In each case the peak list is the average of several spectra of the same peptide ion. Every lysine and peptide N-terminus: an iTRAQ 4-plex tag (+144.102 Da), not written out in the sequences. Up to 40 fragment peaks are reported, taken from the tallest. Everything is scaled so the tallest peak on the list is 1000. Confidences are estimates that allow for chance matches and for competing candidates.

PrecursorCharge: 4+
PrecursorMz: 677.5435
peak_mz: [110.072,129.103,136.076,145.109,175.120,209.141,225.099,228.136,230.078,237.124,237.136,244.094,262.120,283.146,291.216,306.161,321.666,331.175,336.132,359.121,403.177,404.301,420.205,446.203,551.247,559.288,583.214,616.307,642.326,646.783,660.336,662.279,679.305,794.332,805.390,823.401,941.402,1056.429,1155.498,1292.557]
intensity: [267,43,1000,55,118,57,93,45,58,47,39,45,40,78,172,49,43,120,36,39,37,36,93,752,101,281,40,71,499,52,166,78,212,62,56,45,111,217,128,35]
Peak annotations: 175.12 y1 +R; 306.16 y2 +M; 420.21 y3 +N; 551.25 y4 +M; 679.31 y5 +Q; 794.33 y6 +D; 941.40 y7 +F; 1056.43 y8 +D; 1155.50 y9 +V; 1292.56 y10 +H; 646.78 y10^2; 331.18 b2 +AD; 446.20 b3 +D; 559.29 b4 +L; 660.34 b5 +T; 823.40 b6 +Y; 403.18 y3-17; 662.28 y5-17; 642.33 b5-18; 805.39 b6-18; 209.14 int HV-28; 225.10 int SH; 230.08 int ND; 237.14 int HV; 244.09 int DQ; 262.12 int FN; 359.12 int NDE; 110.07 imm. H; 136.08 imm. Y; 145.11 cleaved tag
Interpretation: ADDLTYFNDESHVDFDQMNMR
Posterior probability: 0.99
Other possibilities: none found
Mods: only the fixed ones
Calculated monoisotopic mass: 2706.1448 Da
Explained intensity: 89%
Bond coverage: 15 of 20
Organism: Plasmodium falciparum
Stretches of unproven order: A1-D2, F7-S11

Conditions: The sample originates from Plasmodium falciparum. For these spectra the fragmentation method was HCD.